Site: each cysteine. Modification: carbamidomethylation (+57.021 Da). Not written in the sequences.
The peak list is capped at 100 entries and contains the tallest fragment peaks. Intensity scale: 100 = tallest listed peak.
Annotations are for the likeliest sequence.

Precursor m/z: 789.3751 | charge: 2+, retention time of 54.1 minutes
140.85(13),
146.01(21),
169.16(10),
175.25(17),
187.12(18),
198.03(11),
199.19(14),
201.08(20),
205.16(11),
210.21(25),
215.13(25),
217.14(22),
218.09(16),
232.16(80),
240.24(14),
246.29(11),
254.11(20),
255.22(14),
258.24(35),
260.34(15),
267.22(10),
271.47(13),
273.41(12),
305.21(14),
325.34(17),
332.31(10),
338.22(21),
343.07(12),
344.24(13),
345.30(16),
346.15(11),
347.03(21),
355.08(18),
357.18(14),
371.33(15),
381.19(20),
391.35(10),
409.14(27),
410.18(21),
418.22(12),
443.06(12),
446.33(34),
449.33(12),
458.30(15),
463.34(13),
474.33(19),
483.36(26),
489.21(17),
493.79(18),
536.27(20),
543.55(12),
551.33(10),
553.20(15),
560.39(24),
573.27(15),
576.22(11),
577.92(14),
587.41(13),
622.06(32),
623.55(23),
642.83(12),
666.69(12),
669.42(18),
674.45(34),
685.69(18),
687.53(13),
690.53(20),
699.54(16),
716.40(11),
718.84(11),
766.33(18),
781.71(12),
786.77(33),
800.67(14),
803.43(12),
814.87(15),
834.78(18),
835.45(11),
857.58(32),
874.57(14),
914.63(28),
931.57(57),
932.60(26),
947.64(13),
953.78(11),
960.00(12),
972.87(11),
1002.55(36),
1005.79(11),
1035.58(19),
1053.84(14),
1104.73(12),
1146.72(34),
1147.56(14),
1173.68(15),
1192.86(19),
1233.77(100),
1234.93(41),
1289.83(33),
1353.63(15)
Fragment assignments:
m/z 175.25: y1
m/z 232.16: b2
m/z 246.29: y2
m/z 345.30: b3
m/z 489.21: b5
m/z 576.22: b6
m/z 857.58: b9
m/z 931.57: y8
m/z 932.60: y8 isotope
m/z 1002.55: y9
m/z 1146.72: y11
m/z 1147.56: y11 isotope
m/z 1233.77: y12
m/z 1234.93: y12 isotope
Best hit: ACISGSAPLMQDTAR 99%
Mods: only the fixed ones | Error: +1.2 ppm | Share of listed intensity explained: 25% | Bond coverage: 9 of 14 | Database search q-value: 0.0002 | Protein match: Long-chain fatty acid--CoA ligase (DR_1692, Q9RTR4) | Residues: 341-355 | Taxon: Deinococcus radiodurans | Observed mass: 1576.736 Da | Residues the ladder does not order: A1-C2, P8-L9, M10-T13

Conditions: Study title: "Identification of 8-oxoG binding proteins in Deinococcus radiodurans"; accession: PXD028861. Material from Deinococcus radiodurans R1 = ATCC 13939 = DSM 20539 was analysed. Experimental condition: strain: R1 (ATCC 13939); material: whole-cell lysate; genotype: wild type; treatment: 8-oxoG-modified RNA bait; medium: TGY; time: harvested at OD600 0.8; extract: RNA affinity pull-down eluate. Proteins were digested with trypsin. Note that fragmentation was by HCD. Expect fragment mass errors of up to 0.5 m/z.